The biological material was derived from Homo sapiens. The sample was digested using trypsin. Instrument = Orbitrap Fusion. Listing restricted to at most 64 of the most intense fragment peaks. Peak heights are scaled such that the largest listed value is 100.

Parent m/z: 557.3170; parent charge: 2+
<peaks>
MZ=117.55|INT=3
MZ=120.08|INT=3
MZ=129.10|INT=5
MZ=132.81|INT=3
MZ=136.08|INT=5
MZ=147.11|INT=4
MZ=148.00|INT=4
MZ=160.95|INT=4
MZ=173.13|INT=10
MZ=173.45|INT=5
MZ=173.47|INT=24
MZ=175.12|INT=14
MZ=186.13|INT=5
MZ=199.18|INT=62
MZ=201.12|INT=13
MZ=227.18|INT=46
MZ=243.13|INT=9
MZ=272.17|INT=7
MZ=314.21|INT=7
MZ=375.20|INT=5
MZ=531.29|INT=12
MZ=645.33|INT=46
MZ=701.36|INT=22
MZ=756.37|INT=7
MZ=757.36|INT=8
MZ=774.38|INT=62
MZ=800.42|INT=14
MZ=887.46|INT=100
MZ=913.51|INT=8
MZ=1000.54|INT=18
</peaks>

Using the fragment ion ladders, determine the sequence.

Precursor record: m/z 557.3170 | charge 2+ | neutral mass 1112.619 Da.

y ions in order from the C-terminus, measured from water plus a proton (19.018):
y1 175.12: +156.10 = R
y3 375.20: +200.08 = a gap that may be A + E (this step gives no order)
y? 531.29: +156.09 = a gap that may be R, or G + V (this step gives no order)
y? 645.33: +114.04 = N
y? 774.38: +129.05 = E
y? 887.46: +113.08 = L/I
y? 1000.54: +113.08 = L/I
Mass difference, last y ion to MH+: 113.09 = L/I

Sequence with mass gaps: LLLEN(156.09 Da)(200.08 Da)R. I and L are not distinguished.

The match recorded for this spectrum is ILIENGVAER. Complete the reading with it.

156.09 = GV (calculated 156.090)
200.08 = AE (calculated 200.080)
The whole peptide comes to 1112.619 Da, against 1112.619 measured.

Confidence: 99%
Explained peaks: y1+ (175.12) | y3+ (375.20) | y5+ (531.29) | y6+ (645.33) | y7+ (774.38) | y8+ (887.46) | y9+ (1000.54) | b2+ (227.18) | y7-H2O+ (756.37) | y7-NH3+ (757.36) | a2+ (199.18) | internal-IE (243.13)
Further peaks fit a co-eluting peptide: SILVSPTGPSR, charge 2, m/z 557.32; its peaks: b2+ (201.12) | b3+ (314.21) | y7+ (701.36) | y8+ (800.42) | y9+ (913.51)